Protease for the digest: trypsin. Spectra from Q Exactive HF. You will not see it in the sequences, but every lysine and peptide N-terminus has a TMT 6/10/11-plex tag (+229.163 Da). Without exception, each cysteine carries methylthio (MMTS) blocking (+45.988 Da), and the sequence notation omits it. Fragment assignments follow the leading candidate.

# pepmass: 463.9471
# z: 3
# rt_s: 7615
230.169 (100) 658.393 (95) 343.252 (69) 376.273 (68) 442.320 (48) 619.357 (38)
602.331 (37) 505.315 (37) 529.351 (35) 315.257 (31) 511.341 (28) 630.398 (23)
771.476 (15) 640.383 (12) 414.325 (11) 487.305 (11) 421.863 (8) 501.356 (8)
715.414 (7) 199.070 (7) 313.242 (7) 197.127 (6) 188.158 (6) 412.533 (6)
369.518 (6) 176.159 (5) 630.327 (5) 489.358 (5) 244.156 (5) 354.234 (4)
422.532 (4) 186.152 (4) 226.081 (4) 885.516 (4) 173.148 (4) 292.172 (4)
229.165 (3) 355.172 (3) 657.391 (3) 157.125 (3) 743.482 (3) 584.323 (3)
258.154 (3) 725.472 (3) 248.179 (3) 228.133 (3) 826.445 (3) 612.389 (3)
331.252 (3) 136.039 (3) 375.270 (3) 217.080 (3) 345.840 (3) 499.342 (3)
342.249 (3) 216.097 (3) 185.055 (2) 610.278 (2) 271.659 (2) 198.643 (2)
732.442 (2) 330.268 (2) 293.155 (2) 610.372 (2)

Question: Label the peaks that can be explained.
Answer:
376.273 y1 +K
505.315 y2 +E
619.357 y3 +N
732.442 y4 +L
343.252 b1 +L
442.320 b2 +V
529.351 b3 +S
658.393 b4 +E
771.476 b5 +L
885.516 b6 +N
487.305 y2-H2O
244.156 y2-H2O++
602.331 y3-NH3
715.414 y4-NH3
511.341 b3-H2O
640.383 b4-H2O
315.257 a1
414.325 a2
501.356 a3
630.398 a4
743.482 a5
199.070 SE-H2O internal
217.080 SE internal
228.133 LN internal
230.169 whole tag

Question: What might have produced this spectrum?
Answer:
1. LVSELNEK (almost certain, 99%)

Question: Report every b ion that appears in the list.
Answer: b1, b2, b3, b4, b5 and b6.